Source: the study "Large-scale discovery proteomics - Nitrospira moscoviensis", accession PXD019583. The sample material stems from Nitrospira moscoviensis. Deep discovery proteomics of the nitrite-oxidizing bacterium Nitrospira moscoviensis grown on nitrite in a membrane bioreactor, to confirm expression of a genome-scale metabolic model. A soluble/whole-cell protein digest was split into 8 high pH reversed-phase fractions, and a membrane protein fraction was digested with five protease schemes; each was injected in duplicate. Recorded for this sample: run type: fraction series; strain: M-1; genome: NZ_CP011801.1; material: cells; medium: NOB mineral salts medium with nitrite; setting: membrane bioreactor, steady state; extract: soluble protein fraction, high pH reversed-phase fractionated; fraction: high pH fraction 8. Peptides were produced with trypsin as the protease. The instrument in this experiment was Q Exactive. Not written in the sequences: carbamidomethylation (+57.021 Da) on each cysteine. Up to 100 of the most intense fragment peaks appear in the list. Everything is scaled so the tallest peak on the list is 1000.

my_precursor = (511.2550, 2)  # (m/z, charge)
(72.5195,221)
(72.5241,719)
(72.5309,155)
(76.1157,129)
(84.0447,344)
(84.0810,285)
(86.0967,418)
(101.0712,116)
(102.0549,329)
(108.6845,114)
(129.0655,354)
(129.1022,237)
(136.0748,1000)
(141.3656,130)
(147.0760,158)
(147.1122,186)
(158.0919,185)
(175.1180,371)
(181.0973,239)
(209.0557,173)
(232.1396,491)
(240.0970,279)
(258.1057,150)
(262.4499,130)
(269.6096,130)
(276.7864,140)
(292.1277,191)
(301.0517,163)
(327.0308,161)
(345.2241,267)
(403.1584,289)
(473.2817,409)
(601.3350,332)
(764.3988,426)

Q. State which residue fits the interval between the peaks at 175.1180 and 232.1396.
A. A difference of 57.0216 is observed; it matches glycine (G), residue mass 57.0215.

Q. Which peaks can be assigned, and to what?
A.
| m/z | ion |
|---|---|
| 175.1180 | y1 +R |
| 232.1396 | y2 +G |
| 345.2241 | y3 +L |
| 473.2817 | y4 +Q |
| 601.3350 | y5 +Q |
| 764.3988 | y6 +Y |
| 258.1057 | b2 +EQ |
| 158.0919 | y1-NH3 |
| 240.0970 | b2-H2O |
| 403.1584 | b3-H2O |
| 102.0549 | a1 |
| 292.1277 | int(QY) |
| 84.0447 | imm(E-H2O) |
| 86.0967 | imm(L/I) |
| 101.0712 | imm(Q) |
| 136.0748 | imm(Y) |

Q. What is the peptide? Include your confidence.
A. EQYQQLGR (confidence 99%)